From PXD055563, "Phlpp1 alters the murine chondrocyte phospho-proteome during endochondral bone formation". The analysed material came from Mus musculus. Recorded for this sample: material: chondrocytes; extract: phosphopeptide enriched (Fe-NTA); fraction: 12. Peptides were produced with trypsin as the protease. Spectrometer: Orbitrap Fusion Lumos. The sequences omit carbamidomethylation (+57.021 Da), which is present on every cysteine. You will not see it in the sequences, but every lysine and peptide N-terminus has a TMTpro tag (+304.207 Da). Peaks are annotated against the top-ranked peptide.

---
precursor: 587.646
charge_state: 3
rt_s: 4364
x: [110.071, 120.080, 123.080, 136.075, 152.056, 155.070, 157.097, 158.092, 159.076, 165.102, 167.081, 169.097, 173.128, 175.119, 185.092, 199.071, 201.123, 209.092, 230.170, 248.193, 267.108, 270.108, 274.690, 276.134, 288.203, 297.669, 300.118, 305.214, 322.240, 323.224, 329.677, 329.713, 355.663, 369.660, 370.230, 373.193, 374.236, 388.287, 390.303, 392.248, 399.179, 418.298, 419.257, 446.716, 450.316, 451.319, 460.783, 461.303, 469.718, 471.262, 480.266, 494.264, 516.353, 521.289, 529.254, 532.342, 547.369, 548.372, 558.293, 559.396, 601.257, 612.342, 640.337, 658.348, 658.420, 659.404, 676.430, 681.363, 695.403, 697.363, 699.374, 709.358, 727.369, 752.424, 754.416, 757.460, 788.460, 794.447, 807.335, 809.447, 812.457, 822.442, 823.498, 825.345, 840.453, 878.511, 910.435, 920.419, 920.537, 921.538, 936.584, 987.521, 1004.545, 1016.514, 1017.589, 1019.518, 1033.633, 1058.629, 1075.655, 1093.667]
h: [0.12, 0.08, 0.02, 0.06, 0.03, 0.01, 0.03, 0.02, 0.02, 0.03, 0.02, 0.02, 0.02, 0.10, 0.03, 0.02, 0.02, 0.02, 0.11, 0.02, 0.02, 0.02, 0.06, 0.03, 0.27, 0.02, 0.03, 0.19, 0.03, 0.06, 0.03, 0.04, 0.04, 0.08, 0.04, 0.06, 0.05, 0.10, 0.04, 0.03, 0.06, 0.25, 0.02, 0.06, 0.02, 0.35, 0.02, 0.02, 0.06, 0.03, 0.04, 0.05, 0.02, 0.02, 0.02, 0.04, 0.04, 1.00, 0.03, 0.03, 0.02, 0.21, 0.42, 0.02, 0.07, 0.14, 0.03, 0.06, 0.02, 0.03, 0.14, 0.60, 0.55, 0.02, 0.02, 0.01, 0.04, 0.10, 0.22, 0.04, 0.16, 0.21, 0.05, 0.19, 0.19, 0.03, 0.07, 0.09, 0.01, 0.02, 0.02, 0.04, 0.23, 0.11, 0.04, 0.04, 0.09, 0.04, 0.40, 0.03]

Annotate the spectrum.
- 451.319: y1+
- 548.372: y2+
- 274.690: y2++
- 676.430: y3+
- 823.498: y4+
- 936.584: y5+
- 601.257: b2+
- 369.660: b3++
- 825.345: b4+
- 469.718: b5++
- 658.420: y3-H2O+
- 659.404: y3-NH3+
- 640.337: b3-H3PO4+
- 727.369: b4-H3PO4+
- 807.335: b4-H2O+
- 840.453: b5-H3PO4+
- 920.419: b5-H2O+
- 987.521: b6-H3PO4+
- 494.264: b6-H3PO4++
- 558.293: b7-H3PO4++
- 173.128: SL-CO internal
- 201.123: SL internal
- 267.108: EH internal
- 276.134: FQ internal
- 110.071: imm H
- 120.080: imm F
- 305.214: intact tag

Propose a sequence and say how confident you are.
S[+79.9663]EHSLFQPK [0.85]; else SEHS[+79.9663]LFQPK [0.15]
These differ only in where the modification sits.

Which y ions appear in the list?
y1, y2, y3, y4 and y5.

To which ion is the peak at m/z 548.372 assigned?
Peak m/z 548.372 -> y2+: the last 2 residues (PK), charge 1+.